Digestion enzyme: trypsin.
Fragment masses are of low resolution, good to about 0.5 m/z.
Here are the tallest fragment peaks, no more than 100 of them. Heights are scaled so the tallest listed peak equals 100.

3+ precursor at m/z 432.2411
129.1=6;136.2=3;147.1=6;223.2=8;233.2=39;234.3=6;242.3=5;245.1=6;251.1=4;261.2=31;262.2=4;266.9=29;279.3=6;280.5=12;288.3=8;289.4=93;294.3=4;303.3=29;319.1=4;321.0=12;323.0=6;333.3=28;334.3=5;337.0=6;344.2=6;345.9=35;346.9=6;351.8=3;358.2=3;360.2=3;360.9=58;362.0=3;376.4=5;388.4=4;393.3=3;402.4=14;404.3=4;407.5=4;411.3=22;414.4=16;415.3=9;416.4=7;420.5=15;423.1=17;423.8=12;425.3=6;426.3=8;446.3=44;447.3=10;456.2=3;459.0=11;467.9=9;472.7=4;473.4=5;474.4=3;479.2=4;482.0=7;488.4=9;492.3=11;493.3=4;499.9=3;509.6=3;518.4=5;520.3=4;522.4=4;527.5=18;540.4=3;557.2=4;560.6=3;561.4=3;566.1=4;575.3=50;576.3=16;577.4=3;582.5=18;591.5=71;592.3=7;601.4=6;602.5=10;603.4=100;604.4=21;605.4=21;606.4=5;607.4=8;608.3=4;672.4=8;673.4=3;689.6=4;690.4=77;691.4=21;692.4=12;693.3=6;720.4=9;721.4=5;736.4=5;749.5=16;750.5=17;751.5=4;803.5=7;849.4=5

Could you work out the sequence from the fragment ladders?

Precursor record: m/z 432.2411 | charge 3+ | neutral mass 1293.701 Da.

y ions, from the C-terminus, starting at water plus a proton (19.018):
y1 147.1: +128.1 = K/Q
y2 333.3: +186.2 = W
y3 446.3: +113.0 = L/I
y4 575.3: +129.0 = E
y5 690.4: +115.1 = D
y6 803.5: +113.1 = L/I
Last y ion to whole peptide (MH+): 491.2 = an unresolved gap

In the b series, reading runs from the N-terminus and begins at a proton (1.007):
b2 242.3: +241.3 = a mass that would fit K/Q + L/I
b4 492.3: +250.0 = a mass that would fit C + F, or C + M(+15.99), or H + L/I, or S + Y
b5 605.4: +113.1 = L/I
b6 720.4: +115.0 = D
b7 849.4: +129.0 = E
What remains between the final b ion and the whole peptide (MH+, less water)? 427.3 = an unresolved gap

The steps fix <gap 241.3><gap 250.0>LDELW(K/Q), where a mass stands for residues that they leave open. L is written for L/I.

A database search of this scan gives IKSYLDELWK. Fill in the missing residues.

Gap 241.3 -> IK (241.179)
Gap 250.0 -> SY (250.095)
Its calculated mass is 1293.697 Da, and the precursor gives 1293.701.

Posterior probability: 99%
Identified fragments: 129.1 y1-H2O; 147.1 y1; 242.3 b2; 303.3 b5++; 333.3 y2; 345.9 y5++; 360.9 b6++; 402.4 y6++; 425.3 b7++; 426.3 prec-H2O+++; 446.3 y3; 447.3 y3 isotope; 492.3 b4; 493.3 b4 isotope; 527.5 y8++; 575.3 y4; 576.3 y4 isotope; 582.5 y9-H2O++; 591.5 y9++; 605.4 b5; 606.4 b5 isotope; 690.4 y5; 691.4 y5 isotope; 720.4 b6; 721.4 b6 isotope; 803.5 y6; 849.4 b7